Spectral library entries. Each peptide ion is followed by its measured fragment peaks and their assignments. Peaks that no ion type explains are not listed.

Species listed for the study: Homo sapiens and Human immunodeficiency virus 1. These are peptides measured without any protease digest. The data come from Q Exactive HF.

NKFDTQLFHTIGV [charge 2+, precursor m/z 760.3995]
peak 110.072 49 [imm. H]
peak 120.081 32 [imm. F]
peak 187.144 22 [int TI-CO]
peak 215.139 22 [int TI]
peak 225.135 19 [b2-H2O+]
peak 226.119 89 [b2-NH3+]
peak 239.114 16 [int HT]
peak 243.145 69 [b2+]
peak 372.203 15 [b3-H2O+]
peak 390.213 54 [b3+]
peak 505.240 25 [b4+]
peak 526.298 49 [y5+]
peak 673.366 18 [y6+]
peak 786.450 13 [y7+]
peak 847.430 17 [b7+]
peak 994.499 36 [b8+]
peak 1015.557 23 [y9+]
peak 1112.573 17 [y10-H2O+]
peak 1114.533 13 [b9-NH3+]
peak 1130.584 26 [y10+]
peak 1214.595 100 [b10-H2O+]
peak 1232.609 96 [b10+]
peak 1259.643 29 [y11-H2O+]
peak 1277.652 84 [y11+]
peak 1327.678 30 [b11-H2O+]
peak 1402.709 21 [b12+]
peak 1405.747 13 [y12+]
Reliability: secure

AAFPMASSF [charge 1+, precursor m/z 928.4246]
peak 201.105 4 [int PM-CO]
peak 229.100 9 [int PM]
peak 290.150 2 [b3+]
peak 300.138 27 [int PMA]
peak 387.169 12 [int PMAS]
peak 387.202 5 [b4+]
peak 393.177 2 [y4-H2O+]
peak 411.188 4 [y4+]
peak 447.206 7 [int AFPM]
peak 474.202 7 [int PMASS]
peak 490.249 4 [a5+]
peak 518.243 11 [b5+]
peak 561.285 10 [a6+]
peak 589.280 25 [b6+]
peak 621.270 9 [y6-H2O+]
peak 639.280 100 [y6+]
peak 648.317 4 [a7+]
peak 658.301 5 [b7-H2O+]
peak 676.312 9 [b7+]
peak 745.333 4 [b8-H2O+]
peak 763.343 5 [b8+]
peak 768.338 2 [y7-H2O+]
peak 786.348 28 [y7+]
peak 910.411 2 [prec-H2O+]
Reliability: secure

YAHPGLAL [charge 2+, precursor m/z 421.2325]
peak 132.102 94 [y1+]
peak 136.076 37 [imm. Y]
peak 155.081 4 [int PG]
peak 203.139 31 [y2+]
peak 207.113 7 [a2+]
peak 235.119 6 [int HP]
peak 268.166 7 [int PGL]
peak 320.166 6 [b6++]
peak 339.202 9 [int PGLA]
peak 372.167 44 [b3+]
peak 470.297 7 [y5+]
peak 526.241 11 [b5+]
peak 611.330 18 [a6+]
peak 639.324 74 [b6+]
peak 682.366 20 [a7+]
peak 710.361 100 [b7+]
Reliability: secure